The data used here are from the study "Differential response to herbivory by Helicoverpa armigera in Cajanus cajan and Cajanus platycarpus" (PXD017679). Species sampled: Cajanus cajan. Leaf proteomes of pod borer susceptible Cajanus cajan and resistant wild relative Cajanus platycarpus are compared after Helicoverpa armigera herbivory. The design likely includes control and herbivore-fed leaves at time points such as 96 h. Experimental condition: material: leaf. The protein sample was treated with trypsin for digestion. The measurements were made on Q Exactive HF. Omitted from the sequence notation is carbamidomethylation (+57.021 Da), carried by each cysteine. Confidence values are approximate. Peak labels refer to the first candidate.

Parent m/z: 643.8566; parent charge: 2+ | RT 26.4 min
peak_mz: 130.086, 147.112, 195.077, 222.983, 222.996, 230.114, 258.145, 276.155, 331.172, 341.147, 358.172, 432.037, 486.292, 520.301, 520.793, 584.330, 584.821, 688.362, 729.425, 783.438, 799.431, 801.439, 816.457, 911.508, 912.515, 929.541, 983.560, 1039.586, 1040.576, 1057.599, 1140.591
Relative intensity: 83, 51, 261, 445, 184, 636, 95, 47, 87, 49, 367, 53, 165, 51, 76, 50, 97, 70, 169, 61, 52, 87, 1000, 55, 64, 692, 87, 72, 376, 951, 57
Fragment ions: y(1) +K (147.112), y(2) +E (276.155), y(4) +PI (486.292), y(6) +SR (729.425), y(7) +S (816.457), y(8) +I (929.541), y(9) +Q (1057.599), b(2) +TQ (230.114), b(3) +Q (358.172), b(10) (1140.591), y(1)-NH3 (130.086), y(2)-H2O (258.145), y(7)-NH3 (799.431), y(8)-NH3 (912.515), y(9)-H2O (1039.586), y(9)-NH3 (1040.576), y(9)-H2O^2 (520.301), y(9)-NH3^2 (520.793), y(10)-H2O^2 (584.330), y(10)-NH3^2 (584.821), b(3)-NH3 (341.147), SSR internal (331.172)
Top hit: TQQISSRPIEK
Chance of being right: 0.99
Theoretical neutral mass: 1285.6990 Da; Precursor mass error: -0.3 ppm; Share of listed intensity explained: 80%; Order not fixed by the main ion series: T1-Q2, S6-R7, P8-I9